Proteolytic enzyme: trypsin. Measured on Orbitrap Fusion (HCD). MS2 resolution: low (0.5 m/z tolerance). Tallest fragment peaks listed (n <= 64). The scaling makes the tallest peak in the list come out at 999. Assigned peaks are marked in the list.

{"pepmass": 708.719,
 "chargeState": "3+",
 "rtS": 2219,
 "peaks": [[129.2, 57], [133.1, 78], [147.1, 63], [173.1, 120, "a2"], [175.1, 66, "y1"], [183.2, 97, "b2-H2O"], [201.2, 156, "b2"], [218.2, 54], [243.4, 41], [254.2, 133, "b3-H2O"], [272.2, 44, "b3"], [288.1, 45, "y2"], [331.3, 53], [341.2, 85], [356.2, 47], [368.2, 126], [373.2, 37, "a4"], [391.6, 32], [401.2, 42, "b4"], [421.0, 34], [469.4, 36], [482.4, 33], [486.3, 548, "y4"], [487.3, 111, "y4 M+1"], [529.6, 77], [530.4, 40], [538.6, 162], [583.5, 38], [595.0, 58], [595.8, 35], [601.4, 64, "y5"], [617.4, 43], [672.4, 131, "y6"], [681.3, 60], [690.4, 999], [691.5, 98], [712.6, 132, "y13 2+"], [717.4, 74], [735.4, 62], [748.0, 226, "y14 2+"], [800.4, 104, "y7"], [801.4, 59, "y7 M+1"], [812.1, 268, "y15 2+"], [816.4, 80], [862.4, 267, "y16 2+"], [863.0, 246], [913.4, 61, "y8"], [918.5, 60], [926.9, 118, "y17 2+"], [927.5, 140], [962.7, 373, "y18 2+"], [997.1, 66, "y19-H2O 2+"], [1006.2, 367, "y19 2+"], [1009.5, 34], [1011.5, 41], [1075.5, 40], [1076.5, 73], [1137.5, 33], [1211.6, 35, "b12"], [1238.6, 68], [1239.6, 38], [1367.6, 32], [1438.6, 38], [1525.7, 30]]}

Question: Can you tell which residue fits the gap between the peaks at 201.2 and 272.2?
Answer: The step is 71.0; alanine (A) has residue mass 71.0 and matches it.

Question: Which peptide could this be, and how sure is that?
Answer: LSAETQATRGPVLQADPTLR
ID confidence: 99%

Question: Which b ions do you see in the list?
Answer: b2, b3, b4 and b12.

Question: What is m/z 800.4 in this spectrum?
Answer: m/z 800.4 corresponds to y7, i.e. the last 7 residues (QADPTLR), charge 1+.